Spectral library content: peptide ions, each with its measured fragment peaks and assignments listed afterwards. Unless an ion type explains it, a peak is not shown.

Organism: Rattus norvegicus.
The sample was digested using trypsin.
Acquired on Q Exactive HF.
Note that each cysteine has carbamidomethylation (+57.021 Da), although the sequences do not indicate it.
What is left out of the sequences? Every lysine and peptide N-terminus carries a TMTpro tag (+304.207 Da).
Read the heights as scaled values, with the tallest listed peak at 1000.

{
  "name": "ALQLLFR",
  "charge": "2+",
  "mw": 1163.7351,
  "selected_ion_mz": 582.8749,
  "mz_array": [120.081,158.092,175.119,305.161,305.214,322.187,348.257,376.252,418.245,435.272,489.336,548.353,617.394,676.417,702.484,730.478,789.498,843.562,1164.742],
  "intensity_array": [122,28,170,57,30,29,29,58,22,19,65,17,195,19,17,170,49,83,1000],
  "annotation": ["imm(F)","y(1)-NH3","y(1)","y(2)-NH3","tag ion","y(2)","a(1)","b(1)","y(3)-NH3","y(3)","b(2)","y(4)","b(3)","y(5)","a(4)","b(4)","y(6)","b(5)","precursor"]
}
Chance of being right: 99%

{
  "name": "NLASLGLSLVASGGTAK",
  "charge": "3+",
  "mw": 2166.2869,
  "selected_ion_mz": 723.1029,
  "mz_array": [143.118,159.076,171.113,173.128,183.113,185.165,201.123,213.160,240.134,258.145,300.192,305.215,371.229,419.257,451.320,504.346,522.357,532.341,603.380,623.405,662.415,672.400,680.426,690.411,719.437,737.448,775.501,785.484,803.495,806.469,824.479,842.506,860.516,877.506,895.517,945.606,955.589,973.600,976.574,994.585,1032.636,1042.622,1060.632,1145.721,1155.706,1173.717,1272.785,1343.818],
  "intensity_array": [22,15,29,31,16,14,47,15,71,59,17,37,26,29,313,13,224,70,249,110,59,244,198,382,72,291,31,275,282,110,284,44,1000,124,261,21,11,277,43,80,22,717,353,18,178,72,62,10],
  "annotation": ["int LG-CO","int AS","int LG","int SL-CO","int SL-H2O","int LV-CO","int SL","int LV","int SLG-H2O","int SLG","int SLV","tag ion","int SLGL","b(1)","y(1)","a(2)","y(2)","b(2)","b(3)","y(3)","y(4)-H2O","b(4)-H2O","y(4)","b(4)","y(5)-H2O","y(5)","a(5)","b(5)-H2O","b(5)","y(6)-H2O","y(6)","b(6)-H2O","b(6)","y(7)-H2O","y(7)","a(7)","b(7)-H2O","b(7)","y(8)-H2O","y(8)","a(8)","b(8)-H2O","b(8)","a(9)","b(9)-H2O","b(9)","b(10)","b(11)"]
}
Chance of being right: 99%

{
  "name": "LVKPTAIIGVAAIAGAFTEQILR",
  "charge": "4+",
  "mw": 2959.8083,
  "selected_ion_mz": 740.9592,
  "mz_array": [120.081,175.119,242.150,299.170,305.214,371.193,418.298,702.447,759.435,906.504,949.669,977.538,1034.562,1105.600,1147.768,1200.794,1218.680,1218.806,1303.892,1331.890,1444.976,1501.997,1601.064,1672.098,1743.139],
  "intensity_array": [692,141,84,46,122,73,73,768,70,121,204,92,426,255,72,102,72,553,45,766,195,1000,200,188,145],
  "annotation": ["imm(F)","y(1)","int VAA","int GVAA","tag ion","int EQI","b(1)","int KPTA","y(6)","y(7)","b(3)","y(8)","y(9)","y(10)","b(5)","b(6)-H2O","y(11)","b(6)","a(7)","b(7)","b(8)","b(9)","b(10)","b(11)","b(12)"]
}
Chance of being right: 99%

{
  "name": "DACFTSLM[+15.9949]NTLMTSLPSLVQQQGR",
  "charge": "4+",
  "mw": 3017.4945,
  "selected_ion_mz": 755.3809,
  "mz_array": [120.081,157.097,167.081,175.119,185.092,198.087,216.098,232.140,257.125,262.086,280.166,298.177,311.171,329.182,345.123,360.199,363.133,397.245,420.242,471.230,488.258,491.279,525.303,599.289,616.317,623.315,651.309,715.385,770.382,798.378,828.469,881.414,899.425,915.501,958.463,968.447,986.458,994.544,995.532,1012.554,1071.549,1081.531,1099.542,1125.639,1182.578,1212.670,1228.566,1246.576,1313.719,1342.610,1360.624,1397.668,1443.657,1444.765,1461.668,1556.737,1574.753,1688.769],
  "intensity_array": [216,31,37,24,44,14,28,32,11,39,40,44,13,11,42,32,31,22,40,15,75,66,11,39,188,17,262,218,35,181,103,70,177,171,11,181,122,25,70,1000,13,129,143,40,19,47,26,99,51,13,31,36,318,34,251,83,22,19],
  "annotation": ["imm(F)","int PS-CO","int PS-H2O","y(1)","int PS","int NT-H2O","int NT","y(2)","int QQ","int M[+15.9949]N","int SLP-H2O","int SLP","int NTL-H2O","int NTL","int M[+15.9949]NT-H2O","y(3)","int M[+15.9949]NT","int PSLV","b(1)","y(4)-NH3","y(4)","b(2)","int PSLVQ","y(5)-NH3","y(5)","a(3)","b(3)","y(6)","a(4)","b(4)","y(7)","b(5)-H2O","b(5)","y(8)","a(6)","b(6)-H2O","b(6)","y(9)-H2O","y(9)-NH3","y(9)","a(7)","b(7)-H2O","b(7)","y(10)","b(8)-CH4SO","y(11)","b(8)-H2O","b(8)","y(12)","b(9)-H2O","b(9)","b(10)-CH4SO","b(10)-H2O","y(13)","b(10)","b(11)-H2O","b(11)","b(12)-NH3"]
}
Chance of being right: 99%

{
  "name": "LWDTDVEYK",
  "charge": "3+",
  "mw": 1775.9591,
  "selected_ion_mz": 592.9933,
  "mz_array": [136.076,159.092,187.108,189.087,199.071,201.123,215.103,217.082,229.118,302.114,305.214,314.098,332.109,390.304,418.298,451.320,518.188,576.382,604.378,614.383,719.405,725.415,743.426,802.441,820.452,842.495,917.469,935.479,957.525,1006.554,1034.547,1135.594,1163.591],
  "intensity_array": [331,78,60,18,87,39,16,72,39,35,118,37,17,68,419,664,18,35,266,572,401,93,281,89,67,36,81,1000,14,22,81,13,64],
  "annotation": ["imm(Y)","imm(W)","int DV-CO","int DT-CO","int DT-H2O","int VE-CO","int DV","int DT","int VE","int WD","tag ion","int DTD-H2O","int DTD","a(1)","b(1)","y(1)","int WDTD","a(2)","b(2)","y(2)","b(3)","y(3)-H2O","y(3)","b(4)-H2O","b(4)","y(4)","b(5)-H2O","b(5)","y(5)","a(6)","b(6)","a(7)","b(7)"]
}
Chance of being right: 99%

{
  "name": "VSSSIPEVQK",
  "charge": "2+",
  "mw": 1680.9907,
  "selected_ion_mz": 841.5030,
  "mz_array": [227.103,305.215,326.171,376.288,404.283,451.320,454.231,491.315,550.352,560.336,562.350,578.347,579.380,637.386,647.369,665.379,678.448,750.469,760.453,778.463,807.490,904.542,1004.559,1017.627,1103.630,1191.693,1231.683,1278.723,1681.991],
  "intensity_array": [30,121,21,93,227,241,31,70,13,19,34,77,163,50,93,376,129,153,155,479,28,1000,121,62,102,42,71,134,997],
  "annotation": ["int PE","tag ion","int PEV","a(1)","b(1)","y(1)","int PEVQ","b(2)","a(3)","b(3)-H2O","y(2)-NH3","b(3)","y(2)","a(4)","b(4)-H2O","b(4)","y(3)","a(5)","b(5)-H2O","b(5)","y(4)","y(5)","b(7)","y(6)","b(8)","y(8)","b(9)","y(9)","precursor"]
}
Chance of being right: 99%